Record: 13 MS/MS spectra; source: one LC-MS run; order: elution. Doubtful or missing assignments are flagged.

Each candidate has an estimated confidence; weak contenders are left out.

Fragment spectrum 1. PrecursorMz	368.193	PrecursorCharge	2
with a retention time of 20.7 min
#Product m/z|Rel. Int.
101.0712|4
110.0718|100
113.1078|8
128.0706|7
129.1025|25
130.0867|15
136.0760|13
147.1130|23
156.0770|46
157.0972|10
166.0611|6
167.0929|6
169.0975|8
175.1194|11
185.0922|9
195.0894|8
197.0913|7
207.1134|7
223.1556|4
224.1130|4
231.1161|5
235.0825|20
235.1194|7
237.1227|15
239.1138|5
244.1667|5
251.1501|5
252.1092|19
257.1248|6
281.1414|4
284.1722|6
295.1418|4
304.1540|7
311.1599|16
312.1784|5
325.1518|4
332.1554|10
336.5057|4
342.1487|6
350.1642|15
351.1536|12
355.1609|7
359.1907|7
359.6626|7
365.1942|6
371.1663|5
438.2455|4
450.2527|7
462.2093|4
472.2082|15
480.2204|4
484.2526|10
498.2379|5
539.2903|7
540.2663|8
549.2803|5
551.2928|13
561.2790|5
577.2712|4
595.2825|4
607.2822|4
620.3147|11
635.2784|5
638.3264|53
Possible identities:
1. PTSS(-h2o)PHK 15%
2. TPSS(-h2o)PHK 15%
3. T(-h2o)PSSPHK 5%
Identified fragments for the first candidate: 110.07 [imm H], 129.10 [y1-H2O], 130.09 [y1-NH3], 147.11 [y1], 284.17 [y2], 295.14 [b6(2+)], 355.16 [b4], 359.19 [prec-H2O(2+)], 620.31 [y6-H2O], 638.33 [y6]

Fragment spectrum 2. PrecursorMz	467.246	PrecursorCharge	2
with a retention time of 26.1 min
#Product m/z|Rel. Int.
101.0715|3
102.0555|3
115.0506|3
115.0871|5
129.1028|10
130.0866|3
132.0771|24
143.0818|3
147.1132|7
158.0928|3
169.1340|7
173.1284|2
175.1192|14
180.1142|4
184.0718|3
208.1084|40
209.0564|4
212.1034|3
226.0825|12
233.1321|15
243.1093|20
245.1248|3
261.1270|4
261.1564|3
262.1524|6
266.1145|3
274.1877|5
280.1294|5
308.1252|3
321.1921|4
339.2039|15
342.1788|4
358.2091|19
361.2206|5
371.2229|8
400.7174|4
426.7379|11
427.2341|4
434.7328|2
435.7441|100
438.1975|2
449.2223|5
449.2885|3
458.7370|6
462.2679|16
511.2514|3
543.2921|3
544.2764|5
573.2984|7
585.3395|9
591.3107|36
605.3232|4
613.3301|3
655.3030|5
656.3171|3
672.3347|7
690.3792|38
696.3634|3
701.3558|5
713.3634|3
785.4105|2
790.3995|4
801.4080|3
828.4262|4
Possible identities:
1. NQVETVSR selected as M+1 99%
Elemental formula: C37H65N13O15; Cleavages seen: 6 of 7
Identified fragments: 101.07 [imm Q], 102.06 [imm E], 158.09 [y1-NH3], 175.12 [y1], 226.08 [b2-NH3], 243.11 [b2], 245.12 [y2-NH3], 262.15 [y2], 342.18 [b3], 361.22 [y3], 400.72 [y7-H2O(2+)], 462.27 [y4], 573.30 [y5-H2O], 591.31 [y5], 690.38 [y6], 801.41 [y7-NH3]

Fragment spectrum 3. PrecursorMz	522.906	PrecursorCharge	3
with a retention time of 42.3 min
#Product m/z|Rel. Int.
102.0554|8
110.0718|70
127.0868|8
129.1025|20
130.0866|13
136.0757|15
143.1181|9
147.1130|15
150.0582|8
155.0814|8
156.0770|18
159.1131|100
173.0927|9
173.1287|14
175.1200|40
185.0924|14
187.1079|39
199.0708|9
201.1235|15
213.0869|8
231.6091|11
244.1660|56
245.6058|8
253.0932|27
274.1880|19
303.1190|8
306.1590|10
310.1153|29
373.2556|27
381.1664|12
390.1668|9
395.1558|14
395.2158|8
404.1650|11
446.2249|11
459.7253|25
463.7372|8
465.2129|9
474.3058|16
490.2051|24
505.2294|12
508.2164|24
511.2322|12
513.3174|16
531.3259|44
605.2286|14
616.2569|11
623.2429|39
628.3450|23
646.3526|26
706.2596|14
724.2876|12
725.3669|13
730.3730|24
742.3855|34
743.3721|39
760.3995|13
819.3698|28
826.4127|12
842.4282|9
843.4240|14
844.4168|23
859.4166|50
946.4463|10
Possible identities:
1. HN(-nh3)GPTDTTNDGTVVR 35%
Identified fragments: 110.07 [imm H], 175.12 [y1], 245.61 [b5(2+)], 274.19 [y2], 303.12 [b6(2+)], 373.26 [y3], 404.17 [b8(2+)], 474.31 [y4], 490.21 [b5], 513.32 [y5-H2O], 531.33 [y5], 605.23 [b6], 628.35 [y6-H2O], 646.35 [y6], 742.39 [y7-H2O], 743.37 [y7-NH3], 760.40 [y7], 843.42 [y8-H2O], 844.42 [y8-NH3]

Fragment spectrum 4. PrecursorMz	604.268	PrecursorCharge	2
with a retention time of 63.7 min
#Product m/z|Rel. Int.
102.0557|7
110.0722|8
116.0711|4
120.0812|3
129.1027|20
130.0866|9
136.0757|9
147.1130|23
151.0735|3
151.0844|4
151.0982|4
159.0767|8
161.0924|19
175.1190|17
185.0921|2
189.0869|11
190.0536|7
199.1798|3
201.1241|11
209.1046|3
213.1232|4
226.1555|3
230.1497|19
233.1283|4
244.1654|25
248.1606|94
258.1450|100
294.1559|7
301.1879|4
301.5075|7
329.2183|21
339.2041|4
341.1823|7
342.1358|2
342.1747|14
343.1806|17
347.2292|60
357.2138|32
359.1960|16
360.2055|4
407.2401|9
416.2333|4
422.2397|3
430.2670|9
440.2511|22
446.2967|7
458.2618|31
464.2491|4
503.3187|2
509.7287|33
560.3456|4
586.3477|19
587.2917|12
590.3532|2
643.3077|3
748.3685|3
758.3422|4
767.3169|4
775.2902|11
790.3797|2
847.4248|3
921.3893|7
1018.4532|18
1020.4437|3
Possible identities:
1. TSPYDHMMPK selected as M+1 99%
Elemental formula: C52H79N13O16S2; Cleavages seen: 6 of 9
Identified fragments: 110.07 [imm H], 129.10 [y1-H2O], 130.09 [y1-NH3], 136.08 [imm Y], 147.11 [y1], 161.09 [a2], 189.09 [b2], 226.16 [y2-H2O], 244.17 [y2], 258.15 [a3], 509.73 [y8(2+)], 643.31 [y5], 758.34 [y6], 775.29 [int. PYDHMM], 921.39 [y7], 1018.45 [y8]

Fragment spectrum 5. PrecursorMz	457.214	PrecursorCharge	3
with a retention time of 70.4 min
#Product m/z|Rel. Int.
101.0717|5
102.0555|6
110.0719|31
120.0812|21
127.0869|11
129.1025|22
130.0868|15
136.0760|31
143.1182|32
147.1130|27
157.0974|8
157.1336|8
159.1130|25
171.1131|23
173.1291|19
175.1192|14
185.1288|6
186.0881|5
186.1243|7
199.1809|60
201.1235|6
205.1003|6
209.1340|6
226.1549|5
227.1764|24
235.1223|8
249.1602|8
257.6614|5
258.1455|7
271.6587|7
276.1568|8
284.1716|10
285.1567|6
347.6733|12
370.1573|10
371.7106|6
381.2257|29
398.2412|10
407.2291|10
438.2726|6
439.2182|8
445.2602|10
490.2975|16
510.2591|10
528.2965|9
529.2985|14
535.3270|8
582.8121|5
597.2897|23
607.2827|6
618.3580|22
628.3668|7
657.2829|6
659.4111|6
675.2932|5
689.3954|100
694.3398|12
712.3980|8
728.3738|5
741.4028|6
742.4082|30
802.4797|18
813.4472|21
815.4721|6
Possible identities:
1. TMHFGTPSAYEK selected as M+1 99%
Elemental formula: C61H89N15O19S; Cleavages seen: 7 of 11
Identified fragments: 102.06 [imm E], 110.07 [imm H], 120.08 [imm F], 129.10 [y1-H2O], 130.09 [y1-NH3], 136.08 [imm Y], 147.11 [y1], 205.10 [a2], 258.15 [y2-H2O], 276.16 [y2], 347.67 [y6(2+)], 370.16 [b3], 439.22 [y3], 510.26 [y4], 597.29 [y5], 657.28 [b6-H2O], 675.29 [b6], 694.34 [y6]

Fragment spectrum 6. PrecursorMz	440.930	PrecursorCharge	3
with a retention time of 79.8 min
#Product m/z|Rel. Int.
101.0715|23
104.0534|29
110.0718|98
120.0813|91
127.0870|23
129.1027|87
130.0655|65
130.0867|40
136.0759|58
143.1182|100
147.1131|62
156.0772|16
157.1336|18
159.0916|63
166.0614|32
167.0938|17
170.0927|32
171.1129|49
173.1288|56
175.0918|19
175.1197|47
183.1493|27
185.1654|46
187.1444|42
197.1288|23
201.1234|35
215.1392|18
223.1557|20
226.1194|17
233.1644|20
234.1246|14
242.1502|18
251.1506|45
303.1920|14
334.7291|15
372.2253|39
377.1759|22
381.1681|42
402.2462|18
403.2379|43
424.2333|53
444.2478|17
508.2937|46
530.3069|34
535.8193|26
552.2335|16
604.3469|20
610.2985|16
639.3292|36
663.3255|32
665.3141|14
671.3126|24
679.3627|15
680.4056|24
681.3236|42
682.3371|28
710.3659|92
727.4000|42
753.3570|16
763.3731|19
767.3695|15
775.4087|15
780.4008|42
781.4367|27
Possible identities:
1. IHLEIK(cam)QLNR 65%
2. IHLE(cam)IKQLNR 5%
Identified fragments for the first candidate: 101.07 [imm Q], 110.07 [imm H], 175.12 [y1], 223.16 [a2], 251.15 [b2], 402.25 [y3], 403.24 [y9(3+)], 508.29 [b8-NH3(2+)], 530.31 [y4], 535.82 [y8(2+)], 604.35 [y9(2+)]

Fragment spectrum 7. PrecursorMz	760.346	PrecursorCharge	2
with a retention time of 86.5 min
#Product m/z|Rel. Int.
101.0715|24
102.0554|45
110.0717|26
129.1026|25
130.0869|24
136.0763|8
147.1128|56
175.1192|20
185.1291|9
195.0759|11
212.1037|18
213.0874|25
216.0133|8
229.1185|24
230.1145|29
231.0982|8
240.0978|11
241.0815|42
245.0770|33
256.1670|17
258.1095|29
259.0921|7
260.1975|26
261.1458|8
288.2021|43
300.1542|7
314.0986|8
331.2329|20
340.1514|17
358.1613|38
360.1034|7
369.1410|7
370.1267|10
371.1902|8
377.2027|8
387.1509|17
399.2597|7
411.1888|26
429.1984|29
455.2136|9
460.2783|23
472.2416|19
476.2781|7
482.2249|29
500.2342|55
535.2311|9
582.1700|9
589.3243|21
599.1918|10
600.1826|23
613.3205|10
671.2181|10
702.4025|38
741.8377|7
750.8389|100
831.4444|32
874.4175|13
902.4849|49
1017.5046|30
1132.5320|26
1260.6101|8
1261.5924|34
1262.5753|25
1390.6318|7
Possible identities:
1. QEEDDAELEEAIK selected as M+1 99%
Elemental formula: C62H99N15O29; Cleavages seen: 12 of 12
Identified fragments: 101.07 [a1], 102.06 [imm E], 129.10 [y1-H2O], 130.09 [y1-NH3], 147.11 [y1], 185.13 [int. AI], 230.11 [a2], 231.10 [int. EE-CO], 240.10 [b2-H2O], 241.08 [b2-NH3], 245.08 [int. ED], 258.11 [b2], 259.09 [int. EE], 260.20 [y2], 331.23 [y3], 360.10 [int. EDD], 369.14 [b3-H2O], 370.13 [b3-NH3], 387.15 [b3], 429.20 [int. DAEL], 460.28 [y4], 589.32 [y5], 599.19 [b5-H2O], 600.18 [b5-NH3], 671.22 [b6-NH3], 702.40 [y6], 750.84 [prec-H2O(2+)], 831.44 [y7], 902.48 [y8], 1017.50 [y9], 1132.53 [y10], 1261.59 [y11], 1390.63 [y12]

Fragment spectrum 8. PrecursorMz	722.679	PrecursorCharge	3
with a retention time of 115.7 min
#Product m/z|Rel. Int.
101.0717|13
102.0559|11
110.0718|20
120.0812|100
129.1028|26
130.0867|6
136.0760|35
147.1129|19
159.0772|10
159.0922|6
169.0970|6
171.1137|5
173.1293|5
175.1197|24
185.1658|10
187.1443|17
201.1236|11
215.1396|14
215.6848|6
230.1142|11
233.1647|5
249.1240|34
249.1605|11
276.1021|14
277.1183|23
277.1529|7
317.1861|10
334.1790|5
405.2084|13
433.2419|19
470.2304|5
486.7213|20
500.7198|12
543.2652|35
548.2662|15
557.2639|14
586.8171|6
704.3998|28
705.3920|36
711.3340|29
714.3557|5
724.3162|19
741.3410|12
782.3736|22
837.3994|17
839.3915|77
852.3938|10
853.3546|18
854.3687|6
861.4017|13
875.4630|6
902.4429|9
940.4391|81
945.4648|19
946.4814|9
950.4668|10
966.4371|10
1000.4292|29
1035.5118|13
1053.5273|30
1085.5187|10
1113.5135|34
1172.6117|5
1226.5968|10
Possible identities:
1. FEPNH(cam)GNFLLTGAYDNTAK 70%
Identified fragments: 102.06 [imm E], 110.07 [imm H], 120.08 [imm F], 129.10 [y1-H2O], 130.09 [y1-NH3], 136.08 [imm Y], 147.11 [y1], 159.08 [int. TG], 187.14 [int. LT-CO], 201.12 [y2-NH3], 215.14 [int. LT], 230.11 [int. TGA], 249.12 [a2], 277.12 [b2], 433.24 [y4], 500.72 [b8(2+)], 548.27 [y5], 557.26 [b9(2+)], 711.33 [y6], 714.36 [y13(2+)], 724.32 [int. PNH(cam)GNF], 782.37 [y7], 839.39 [y8], 853.35 [b7], 940.44 [y9], 945.46 [y17(2+)], 966.44 [b17-NH3(2+)], 1000.43 [b8], 1035.51 [y10-H2O], 1053.53 [y10], 1085.52 [a9], 1113.51 [b9], 1226.60 [b10]

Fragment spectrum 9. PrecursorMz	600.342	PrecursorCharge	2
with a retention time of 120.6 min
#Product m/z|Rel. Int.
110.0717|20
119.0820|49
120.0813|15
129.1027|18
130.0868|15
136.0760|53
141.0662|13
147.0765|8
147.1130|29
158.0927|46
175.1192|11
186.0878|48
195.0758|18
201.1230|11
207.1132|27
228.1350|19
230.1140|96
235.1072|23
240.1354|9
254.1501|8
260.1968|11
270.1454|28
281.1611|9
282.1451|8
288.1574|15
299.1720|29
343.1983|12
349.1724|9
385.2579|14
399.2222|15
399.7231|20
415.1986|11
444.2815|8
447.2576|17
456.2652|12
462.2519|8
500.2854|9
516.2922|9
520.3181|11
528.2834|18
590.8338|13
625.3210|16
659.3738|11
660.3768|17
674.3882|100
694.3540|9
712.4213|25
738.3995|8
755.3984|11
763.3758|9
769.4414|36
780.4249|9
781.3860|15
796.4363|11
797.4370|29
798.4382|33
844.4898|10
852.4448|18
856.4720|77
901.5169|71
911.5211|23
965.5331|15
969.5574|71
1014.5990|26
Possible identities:
1. NALGGLPGPYIK 99%
Elemental formula: C56H90N14O15; Cleavages seen: 7 of 11
Identified fragments: 129.10 [y1-H2O], 130.09 [y1-NH3], 136.08 [imm Y], 147.11 [y1], 158.09 [a2], 186.09 [b2], 228.14 [int. LGG], 260.20 [y2], 281.16 [b3-H2O], 282.15 [b3-NH3], 299.17 [b3], 415.20 [int. PGPY], 520.32 [y4], 528.28 [int. PGPYI], 674.39 [y6], 844.49 [y8], 901.52 [y9], 1014.60 [y10]

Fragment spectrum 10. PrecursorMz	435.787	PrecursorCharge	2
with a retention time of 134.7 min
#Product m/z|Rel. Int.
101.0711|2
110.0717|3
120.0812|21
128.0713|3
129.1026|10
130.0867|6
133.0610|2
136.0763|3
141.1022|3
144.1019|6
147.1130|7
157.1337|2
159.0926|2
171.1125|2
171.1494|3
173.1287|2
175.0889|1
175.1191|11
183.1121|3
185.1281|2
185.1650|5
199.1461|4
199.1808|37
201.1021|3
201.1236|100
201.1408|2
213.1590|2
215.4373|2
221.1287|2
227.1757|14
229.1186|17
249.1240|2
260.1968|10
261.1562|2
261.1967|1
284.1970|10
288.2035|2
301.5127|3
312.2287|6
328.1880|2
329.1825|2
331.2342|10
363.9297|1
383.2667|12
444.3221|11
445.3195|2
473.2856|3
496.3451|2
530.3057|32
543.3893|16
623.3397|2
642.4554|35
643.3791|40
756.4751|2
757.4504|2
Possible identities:
1. DIVVLALK 99%
Elemental formula: C41H75N9O11; Cleavages seen: 6 of 7
Identified fragments: 129.10 [y1-H2O], 130.09 [y1-NH3], 147.11 [y1], 157.13 [int. LA-CO], 171.15 [int. VV-CO], 185.13 [int. LA], 185.17 [int. IV-CO], 199.15 [int. VV], 201.12 [a2], 213.16 [int. IV], 229.12 [b2], 260.20 [y2], 284.20 [int. VLA], 312.23 [int. IVV], 328.19 [b3], 331.23 [y3], 383.27 [int. VVLA], 444.32 [y4], 543.39 [y5], 642.46 [y6]

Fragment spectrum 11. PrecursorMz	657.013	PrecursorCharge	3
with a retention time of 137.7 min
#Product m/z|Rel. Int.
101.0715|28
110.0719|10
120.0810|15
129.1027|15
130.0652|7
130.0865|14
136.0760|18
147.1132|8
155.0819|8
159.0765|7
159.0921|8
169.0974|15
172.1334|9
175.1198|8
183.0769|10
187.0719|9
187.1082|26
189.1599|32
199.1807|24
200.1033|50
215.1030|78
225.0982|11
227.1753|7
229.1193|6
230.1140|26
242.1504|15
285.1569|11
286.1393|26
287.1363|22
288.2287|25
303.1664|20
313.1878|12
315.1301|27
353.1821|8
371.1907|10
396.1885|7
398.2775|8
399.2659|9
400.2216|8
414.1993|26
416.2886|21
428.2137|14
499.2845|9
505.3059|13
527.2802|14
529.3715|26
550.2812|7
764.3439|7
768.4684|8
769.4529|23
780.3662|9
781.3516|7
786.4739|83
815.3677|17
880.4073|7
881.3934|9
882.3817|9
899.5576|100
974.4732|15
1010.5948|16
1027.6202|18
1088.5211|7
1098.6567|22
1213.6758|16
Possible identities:
1. IIQAIDVQNPLHYGEMK 80%
Identified fragments: 101.07 [imm Q], 110.07 [imm H], 129.10 [y1-H2O], 130.09 [y1-NH3], 136.08 [imm Y], 147.11 [y1], 199.18 [a2], 227.18 [b2], 764.34 [y6], 974.47 [y8], 1088.52 [y9]

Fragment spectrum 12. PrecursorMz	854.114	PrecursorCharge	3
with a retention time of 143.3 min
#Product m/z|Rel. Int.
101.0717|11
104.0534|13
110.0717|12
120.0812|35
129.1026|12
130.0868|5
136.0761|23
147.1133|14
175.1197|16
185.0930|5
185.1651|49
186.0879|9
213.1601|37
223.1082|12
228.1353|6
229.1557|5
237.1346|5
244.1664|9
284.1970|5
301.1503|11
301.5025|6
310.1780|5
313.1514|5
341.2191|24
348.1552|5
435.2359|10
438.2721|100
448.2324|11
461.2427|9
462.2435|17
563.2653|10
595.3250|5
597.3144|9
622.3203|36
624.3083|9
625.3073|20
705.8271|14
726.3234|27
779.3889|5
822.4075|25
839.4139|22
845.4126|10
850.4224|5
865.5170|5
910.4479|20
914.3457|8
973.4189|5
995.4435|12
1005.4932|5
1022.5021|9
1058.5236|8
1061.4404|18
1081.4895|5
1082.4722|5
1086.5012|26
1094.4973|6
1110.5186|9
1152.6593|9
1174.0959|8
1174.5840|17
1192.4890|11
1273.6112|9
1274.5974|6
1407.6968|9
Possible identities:
1. LVAC(cam)AQN(deam)GHEVNLSSLNLTVPPPK selected as M+1 75%
2. LVAC(cam)AQNGHEVN(deam)LSSLNLTVPPPK selected as M+1 10%
Identified fragments for the first candidate: 101.07 [imm Q], 110.07 [imm H], 129.10 [y1-H2O], 130.09 [y1-NH3], 147.11 [y1], 185.17 [a2], 213.16 [b2], 244.17 [y2], 284.20 [b3], 341.22 [y3], 438.27 [y4], 865.52 [y8], 1152.66 [y11], 1174.10 [y22(2+)]

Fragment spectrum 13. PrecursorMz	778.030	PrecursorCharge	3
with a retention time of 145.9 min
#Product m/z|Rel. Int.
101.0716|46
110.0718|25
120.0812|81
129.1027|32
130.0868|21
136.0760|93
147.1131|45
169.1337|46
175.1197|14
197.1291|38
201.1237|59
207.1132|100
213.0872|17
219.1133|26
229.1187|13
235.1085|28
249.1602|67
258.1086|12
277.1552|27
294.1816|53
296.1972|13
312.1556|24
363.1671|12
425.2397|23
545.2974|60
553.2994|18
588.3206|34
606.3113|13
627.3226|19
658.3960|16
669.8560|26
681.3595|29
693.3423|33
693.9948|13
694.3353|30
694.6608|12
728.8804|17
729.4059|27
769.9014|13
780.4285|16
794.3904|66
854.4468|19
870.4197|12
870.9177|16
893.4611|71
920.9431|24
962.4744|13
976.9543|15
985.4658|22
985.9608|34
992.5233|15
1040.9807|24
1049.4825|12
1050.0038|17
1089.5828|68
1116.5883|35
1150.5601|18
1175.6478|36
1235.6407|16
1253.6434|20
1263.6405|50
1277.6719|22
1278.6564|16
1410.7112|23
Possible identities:
1. SFQETDNAWHGGC(cam)LALAELGR 90%
Elemental formula: C100H150N30O33S; Cleavages seen: 8 of 20
Identified fragments: 101.07 [imm Q], 110.07 [imm H], 120.08 [imm F], 175.12 [y1], 207.11 [a2], 235.11 [b2], 363.17 [b3], 627.32 [y12(2+)], 658.40 [y6], 870.42 [y16(2+)], 870.92 [y16(2+) isotope], 920.94 [y17(2+)], 976.95 [y18-NH3(2+)], 985.47 [y18(2+)], 985.96 [y18(2+) isotope], 1040.98 [y19-NH3(2+)], 1116.59 [y11], 1235.64 [y12-H2O], 1253.64 [y12]

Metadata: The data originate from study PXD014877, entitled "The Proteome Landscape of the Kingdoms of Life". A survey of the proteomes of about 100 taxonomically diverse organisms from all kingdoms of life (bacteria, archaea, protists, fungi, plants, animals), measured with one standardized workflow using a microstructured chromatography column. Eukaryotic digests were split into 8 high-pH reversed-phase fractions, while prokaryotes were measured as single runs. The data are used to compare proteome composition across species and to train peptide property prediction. The sample: organism: Gallus gallus; fraction: high-pH fraction 7. Peptides were produced with trypsin as the protease. The fragmentation method was HCD, and the measurements were made on Q Exactive.